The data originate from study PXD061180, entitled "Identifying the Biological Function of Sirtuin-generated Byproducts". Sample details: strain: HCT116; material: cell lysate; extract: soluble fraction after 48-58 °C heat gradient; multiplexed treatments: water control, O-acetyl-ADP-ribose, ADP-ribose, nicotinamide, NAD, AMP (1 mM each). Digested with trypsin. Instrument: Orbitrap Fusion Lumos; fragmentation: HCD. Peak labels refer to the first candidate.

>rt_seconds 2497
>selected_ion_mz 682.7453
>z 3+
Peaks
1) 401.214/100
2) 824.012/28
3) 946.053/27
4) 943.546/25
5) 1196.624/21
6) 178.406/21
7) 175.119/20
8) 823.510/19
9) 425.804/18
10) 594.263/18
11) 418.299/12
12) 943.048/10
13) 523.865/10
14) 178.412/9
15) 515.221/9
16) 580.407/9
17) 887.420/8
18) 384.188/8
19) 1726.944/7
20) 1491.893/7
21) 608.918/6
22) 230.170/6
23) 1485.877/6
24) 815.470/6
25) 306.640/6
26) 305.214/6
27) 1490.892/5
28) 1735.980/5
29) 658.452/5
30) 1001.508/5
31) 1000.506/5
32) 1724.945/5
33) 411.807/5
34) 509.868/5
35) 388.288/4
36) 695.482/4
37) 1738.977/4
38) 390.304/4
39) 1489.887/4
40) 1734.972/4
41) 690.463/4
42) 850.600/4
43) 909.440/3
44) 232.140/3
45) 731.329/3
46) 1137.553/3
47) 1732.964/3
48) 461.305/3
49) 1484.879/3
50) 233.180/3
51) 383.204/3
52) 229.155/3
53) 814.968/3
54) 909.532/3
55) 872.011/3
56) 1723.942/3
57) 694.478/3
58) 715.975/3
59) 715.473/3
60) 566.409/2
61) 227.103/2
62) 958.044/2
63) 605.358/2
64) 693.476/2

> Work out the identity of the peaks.
175.119: y1 +R | 401.214: y3 +PE | 731.329: y6 +NTD | 887.420: y8 +GV | 1000.506: y9 +I | 1196.624: y11 +PV | 814.968: y12++ +K[TMTpro] | 418.299: b1 +[TMTpro]-L | 850.600: b2 +K[TMTpro] | 425.804: b2++ | 523.865: b4++ +PV | 580.407: b5++ +I | 608.918: b6++ +G | 658.452: b7++ +V | 715.473: b8++ +N | 823.510: b10++ +TD | 383.204: y3-H2O | 384.188: y3-NH3 | 390.304: a1 | 227.103: int(PE) | 305.214: intact tag | 715.975: b8++ 13C | 824.012: b10++ 13C | 1001.508: y9 13C

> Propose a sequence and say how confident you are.
[TMTpro]-LK[TMTpro]PVIGVNTDPER (confident, 99%)

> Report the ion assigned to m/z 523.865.
It is b4++ at m/z 523.865: the first 4 residues (LKPV), charge 2+.

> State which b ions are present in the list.
b1, b2, b4, b5, b6, b7, b8 and b10.

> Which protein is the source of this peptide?
NAD kinase 2, mitochondrial (NADK2, Q4G0N4), residues 175 to 187.

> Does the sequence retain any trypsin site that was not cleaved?
Missed cleavages: none.